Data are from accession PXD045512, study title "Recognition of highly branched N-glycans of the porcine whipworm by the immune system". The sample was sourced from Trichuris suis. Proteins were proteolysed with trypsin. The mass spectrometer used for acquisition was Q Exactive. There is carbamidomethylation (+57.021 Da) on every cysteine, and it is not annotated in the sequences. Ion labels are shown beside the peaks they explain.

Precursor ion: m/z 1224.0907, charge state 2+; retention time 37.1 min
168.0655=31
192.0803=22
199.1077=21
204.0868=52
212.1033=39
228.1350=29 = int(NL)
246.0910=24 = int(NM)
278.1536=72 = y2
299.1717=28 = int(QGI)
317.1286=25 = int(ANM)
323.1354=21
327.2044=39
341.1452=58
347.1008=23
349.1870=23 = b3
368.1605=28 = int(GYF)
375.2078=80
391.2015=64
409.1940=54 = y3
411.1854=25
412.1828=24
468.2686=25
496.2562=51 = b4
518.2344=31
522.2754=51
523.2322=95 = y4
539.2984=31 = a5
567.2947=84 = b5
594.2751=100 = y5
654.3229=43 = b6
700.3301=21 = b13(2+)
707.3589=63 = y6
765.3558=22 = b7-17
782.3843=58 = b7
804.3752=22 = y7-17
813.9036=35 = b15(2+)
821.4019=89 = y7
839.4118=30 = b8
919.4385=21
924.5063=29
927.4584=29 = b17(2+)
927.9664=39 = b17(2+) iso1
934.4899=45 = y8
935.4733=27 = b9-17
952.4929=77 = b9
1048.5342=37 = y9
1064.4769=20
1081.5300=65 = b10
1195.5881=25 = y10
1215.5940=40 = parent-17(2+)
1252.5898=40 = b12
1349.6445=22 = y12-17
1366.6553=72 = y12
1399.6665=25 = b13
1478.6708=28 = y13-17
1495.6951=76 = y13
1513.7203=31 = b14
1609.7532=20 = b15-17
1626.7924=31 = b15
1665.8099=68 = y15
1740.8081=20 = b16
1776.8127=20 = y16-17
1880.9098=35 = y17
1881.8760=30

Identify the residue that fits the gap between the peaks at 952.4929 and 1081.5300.
It works out to 129.0371, which fits glutamate (E) (residue mass 129.0426).

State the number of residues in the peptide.
It contains 22 residues.

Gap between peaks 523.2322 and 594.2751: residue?
It works out to 71.0429, which fits alanine (A) (residue mass 71.0371).

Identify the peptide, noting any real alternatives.
1. KGYFASQGIEGNFNLNLANMMK, probability 0.99

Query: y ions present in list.
y2, y3, y4, y5, y6, y7, y8, y9, y10, y12, y13, y15 and y17.

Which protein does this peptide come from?
Dihydrolipoyl dehydrogenase (M514_06698, A0A085NHL9), residues 123 to 144 (other genes whose proteins hold it: 1).

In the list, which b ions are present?
b3, b4, b5, b6, b7, b8, b9, b10, b12, b13, b14, b15, b16 and b17.